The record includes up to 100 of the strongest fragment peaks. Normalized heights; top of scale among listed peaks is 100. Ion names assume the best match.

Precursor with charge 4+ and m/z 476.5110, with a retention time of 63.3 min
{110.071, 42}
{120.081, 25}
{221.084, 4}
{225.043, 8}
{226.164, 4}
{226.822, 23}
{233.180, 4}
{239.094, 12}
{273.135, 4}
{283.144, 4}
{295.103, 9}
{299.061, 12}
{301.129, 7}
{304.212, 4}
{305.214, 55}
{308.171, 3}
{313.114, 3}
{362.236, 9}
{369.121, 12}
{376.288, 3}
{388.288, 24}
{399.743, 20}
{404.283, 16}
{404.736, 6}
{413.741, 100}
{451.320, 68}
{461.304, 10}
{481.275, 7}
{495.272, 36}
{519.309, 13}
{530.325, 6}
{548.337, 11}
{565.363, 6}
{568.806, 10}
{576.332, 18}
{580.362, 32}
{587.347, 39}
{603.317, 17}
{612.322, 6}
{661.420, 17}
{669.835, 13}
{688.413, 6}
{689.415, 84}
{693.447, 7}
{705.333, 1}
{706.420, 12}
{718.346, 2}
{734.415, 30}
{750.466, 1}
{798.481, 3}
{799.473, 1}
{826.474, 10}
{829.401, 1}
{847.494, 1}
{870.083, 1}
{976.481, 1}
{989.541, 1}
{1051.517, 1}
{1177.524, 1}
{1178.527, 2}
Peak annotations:
110.071	imm(H)
120.081	imm(F)
226.164	y1^2
273.135	internal HY-28
301.129	internal HY
305.214	whole tag
308.171	internal GLH
376.288	a1
404.283	b1
404.736	b5-18^2
413.741	b5^2
451.320	y1
495.272	b6^2
519.309	b2
548.337	a3
565.363	y2
568.806	b7^2
576.332	b3
603.317	b8-18^2
612.322	b8^2
661.420	a4
669.835	b9^2
689.415	b4
718.346	b10-17^2
798.481	a5
826.474	b5
989.541	b6
Sequence: (tmtpro)-VDGLHYFSDNK(tmtpro)
Estimated probability: 99%
Mods: a TMTpro tag on the N-terminus and a TMTpro tag on K11
Chemical formula: C74[13C]14H133N17[15N]4O25
Calculated mass: 1902.0133 Da
Mass error: +0.9 ppm
Matched intensity: 65%
Precursor neutral mass: 1902.015 Da

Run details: The protease here was trypsin. Instrument for these spectra: Orbitrap Fusion Lumos.